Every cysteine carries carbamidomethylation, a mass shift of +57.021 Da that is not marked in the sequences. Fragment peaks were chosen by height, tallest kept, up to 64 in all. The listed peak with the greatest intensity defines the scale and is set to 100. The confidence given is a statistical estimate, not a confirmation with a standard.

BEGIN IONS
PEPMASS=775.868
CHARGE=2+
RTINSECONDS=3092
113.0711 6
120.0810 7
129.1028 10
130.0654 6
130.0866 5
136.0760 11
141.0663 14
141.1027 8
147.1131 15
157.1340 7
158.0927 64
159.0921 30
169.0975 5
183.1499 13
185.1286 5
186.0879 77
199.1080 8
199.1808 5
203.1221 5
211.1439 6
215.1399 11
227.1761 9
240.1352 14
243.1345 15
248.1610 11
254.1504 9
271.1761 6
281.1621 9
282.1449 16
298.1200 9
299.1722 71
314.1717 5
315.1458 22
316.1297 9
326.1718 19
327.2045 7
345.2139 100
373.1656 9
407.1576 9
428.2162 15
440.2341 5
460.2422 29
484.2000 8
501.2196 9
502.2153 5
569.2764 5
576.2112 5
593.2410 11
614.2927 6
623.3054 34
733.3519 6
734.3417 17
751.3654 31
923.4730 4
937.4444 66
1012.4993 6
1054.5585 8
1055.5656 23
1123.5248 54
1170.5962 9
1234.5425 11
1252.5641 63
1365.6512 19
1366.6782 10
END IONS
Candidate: NAIEWWQYDPTK
How sure: 99%
Other contenders: none
Share of listed intensity explained: 79%; Protein match: Acyl-CoA desaturase (FUG_LOCUS356165, A0A2H3G5X3); Taxon: Gibberella zeae
Annotation: 129.1028 = y1-H2O, 130.0866 = y1-NH3, 136.0760 = imm. Y, 147.1131 = y1, 157.1340 = int(AI-CO), 158.0927 = a2, 159.0921 = imm. W, 185.1286 = int(AI), 186.0879 = b2, 199.1080 = int(PT), 215.1399 = int(IE-CO), 243.1345 = int(IE), 248.1610 = y2, 271.1761 = a3, 281.1621 = b3-H2O, 282.1449 = b3-NH3, 298.1200 = int(EW-H2O), 299.1722 = b3, 314.1717 = int(AIE), 315.1458 = int(WQ), 316.1297 = int(EW), 327.2045 = y3-H2O, 345.2139 = y3, 373.1656 = int(WW), 407.1576 = int(QYD), 428.2162 = b4, 460.2422 = y4, 593.2410 = int(WQYD), 614.2927 = b5, 623.3054 = y5, 733.3519 = y6-H2O, 734.3417 = y6-NH3, 751.3654 = y6, 937.4444 = y7, 1123.5248 = y8, 1252.5641 = y9, 1365.6512 = y10

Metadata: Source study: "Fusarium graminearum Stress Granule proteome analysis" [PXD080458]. The sample was prepared from Fusarium graminearum. The sample: extract: stress granule-enriched fraction. Digested with trypsin. What were the spectra measured on? Q Exactive.